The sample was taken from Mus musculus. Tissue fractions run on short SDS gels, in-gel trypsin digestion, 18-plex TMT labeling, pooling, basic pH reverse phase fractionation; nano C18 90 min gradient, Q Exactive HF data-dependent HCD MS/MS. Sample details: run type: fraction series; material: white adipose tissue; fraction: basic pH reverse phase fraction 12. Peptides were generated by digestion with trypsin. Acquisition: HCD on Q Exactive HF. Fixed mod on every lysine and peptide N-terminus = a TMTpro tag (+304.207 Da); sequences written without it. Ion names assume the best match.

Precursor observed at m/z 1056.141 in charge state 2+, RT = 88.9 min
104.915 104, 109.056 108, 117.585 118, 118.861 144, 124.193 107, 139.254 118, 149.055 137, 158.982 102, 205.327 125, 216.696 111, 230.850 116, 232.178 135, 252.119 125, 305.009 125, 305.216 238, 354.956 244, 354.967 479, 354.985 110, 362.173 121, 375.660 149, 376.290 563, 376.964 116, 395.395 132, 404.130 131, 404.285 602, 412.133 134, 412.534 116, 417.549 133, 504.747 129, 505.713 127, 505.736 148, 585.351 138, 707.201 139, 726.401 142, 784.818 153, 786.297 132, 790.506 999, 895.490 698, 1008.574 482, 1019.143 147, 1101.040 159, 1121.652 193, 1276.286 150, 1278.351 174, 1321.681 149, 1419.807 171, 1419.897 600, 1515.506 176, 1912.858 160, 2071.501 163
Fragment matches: y4 790.506 | b1 404.285 | b5 895.490 | b6 1008.574 | b7 1121.652 | a1 376.290 | intact tag 305.216
Peptide call: VSFEQILSLPELK
Chance of being right: 90%
Not ruled out: -
Chemical formula: C86[13C]14H165N17[15N]4O27 | Monoisotopic mass: 2110.2535 Da | Bonds covered: 5 of 12 | Protein match: Calcium and integrin-binding protein 1 (Cib1, Q9Z0F4) | Position in protein: 53-65 | Protein's organism: Mus musculus | Neutral mass: 2110.267 Da